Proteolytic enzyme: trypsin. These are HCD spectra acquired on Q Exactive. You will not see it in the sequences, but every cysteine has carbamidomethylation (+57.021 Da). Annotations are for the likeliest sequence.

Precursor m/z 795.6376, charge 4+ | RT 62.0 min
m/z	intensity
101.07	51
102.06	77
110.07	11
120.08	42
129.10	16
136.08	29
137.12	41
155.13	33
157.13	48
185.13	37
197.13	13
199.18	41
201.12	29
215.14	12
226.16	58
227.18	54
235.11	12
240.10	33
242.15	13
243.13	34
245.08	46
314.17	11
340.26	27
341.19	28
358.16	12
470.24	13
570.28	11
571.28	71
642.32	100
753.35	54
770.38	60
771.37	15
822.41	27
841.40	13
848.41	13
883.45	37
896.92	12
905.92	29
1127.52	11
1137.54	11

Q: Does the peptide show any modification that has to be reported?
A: Yes, this peptide carries oxidation on M9, a heavy SILAC label on K10 and a heavy SILAC label on K27.

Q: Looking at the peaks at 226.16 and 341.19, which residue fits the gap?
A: They sit 115.03 apart, and that matches aspartate (D) (residue mass 115.03).

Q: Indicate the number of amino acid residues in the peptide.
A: Residues: 27.

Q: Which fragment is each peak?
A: 642.32 is y6 | 102.06 is imm. E | 571.28 is y5 | 770.38 is y7 | 226.16 is y2 | 753.35 is y7-NH3 | 101.07 is imm. Q | 157.13 is a2 | 245.08 is int(ED) | 137.12 is y1-H2O | 185.13 is b2 | 883.45 is y8 | 243.13 is int(LE) | 155.13 is y1 | 905.92 is b15++ | 341.19 is y3 | 841.40 is b14++ | 470.24 is y4 | 242.15 is int(QL) | 358.16 is int(VEE) | 896.92 is b15-H2O++ | 215.14 is int(LE-CO) | 314.17 is b3 | 570.28 is b5 | 1127.52 is y10

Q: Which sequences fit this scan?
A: ALEQQVEEM[Oxidation]K[Label:13C(6)15N(2)]TQLEELEDELQATEDAK[Label:13C(6)15N(2)]
Posterior probability: 99%